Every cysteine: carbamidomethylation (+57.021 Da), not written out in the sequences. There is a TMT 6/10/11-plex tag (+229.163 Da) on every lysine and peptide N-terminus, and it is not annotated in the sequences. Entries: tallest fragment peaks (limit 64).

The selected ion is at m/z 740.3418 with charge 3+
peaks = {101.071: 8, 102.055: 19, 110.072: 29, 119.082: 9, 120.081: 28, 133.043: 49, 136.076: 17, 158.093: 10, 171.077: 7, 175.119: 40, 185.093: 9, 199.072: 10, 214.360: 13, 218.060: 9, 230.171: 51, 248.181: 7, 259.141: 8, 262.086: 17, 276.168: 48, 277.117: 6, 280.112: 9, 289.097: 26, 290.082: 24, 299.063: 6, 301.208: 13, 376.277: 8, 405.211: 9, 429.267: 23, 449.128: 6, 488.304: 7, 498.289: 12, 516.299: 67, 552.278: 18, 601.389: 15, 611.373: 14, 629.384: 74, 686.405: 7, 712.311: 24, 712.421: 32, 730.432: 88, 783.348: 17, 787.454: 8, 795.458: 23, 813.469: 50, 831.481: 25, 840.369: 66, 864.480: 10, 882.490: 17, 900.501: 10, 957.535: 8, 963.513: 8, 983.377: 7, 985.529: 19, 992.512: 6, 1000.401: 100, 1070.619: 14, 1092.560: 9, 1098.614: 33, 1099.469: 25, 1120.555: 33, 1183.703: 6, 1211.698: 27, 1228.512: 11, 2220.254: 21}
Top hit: AQSLTTCEVCGACFETR
Match confidence: high, 99%
PTMs: only the fixed ones; Molecular formula: C87[13C]4H148N25[15N]O32S3; Precursor mass error: +0.7 ppm; Bond coverage: 16 of 16; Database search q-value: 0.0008; From protein: Protein Wiz (WIZ, O95785); Species: Homo sapiens
Peak identities: 175.119 -> y1 | 276.168 -> y2 | 405.211 -> y3 | 552.278 -> y4 | 712.311 -> y5 | 783.348 -> y6 | 840.369 -> y7 | 1000.401 -> y8 | 1099.469 -> y9 | 1228.512 -> y10 | 301.208 -> b1 | 429.267 -> b2 | 516.299 -> b3 | 629.384 -> b4 | 730.432 -> b5 | 831.481 -> b6 | 1120.555 -> b8 | 158.093 -> y1-NH3 | 259.141 -> y2-NH3 | 983.377 -> y8-NH3 | 498.289 -> b3-H2O | 611.373 -> b4-H2O | 712.421 -> b5-H2O | 813.469 -> b6-H2O | 488.304 -> a3 | 601.389 -> a4 | 1092.560 -> a8 | 218.060 -> int CG | 262.086 -> int TC | 277.117 -> int FE | 289.097 -> int CGA | 290.082 -> int CE | 449.128 -> int CGAC | 101.071 -> immonium Q | 102.055 -> immonium E | 120.081 -> immonium F | 133.043 -> immonium C(cam) | 230.171 -> intact tag

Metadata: The sample was taken from Homo sapiens. Conditions of this sample: strain: iPSC line with NKX2-1 GFP and SFTPC tdTomato reporters; material: iPSC-derived alveolar epithelial type 2 cells; genotype: doxycycline-inducible KRAS G12D in AAVS1; extract: whole proteome; tmt mix: doxycycline vs vehicle. The enzyme used for digestion was trypsin. Which instrument? Q Exactive HF-X. Fragment peaks have been charge-reduced to 1+ wherever their charge could be determined.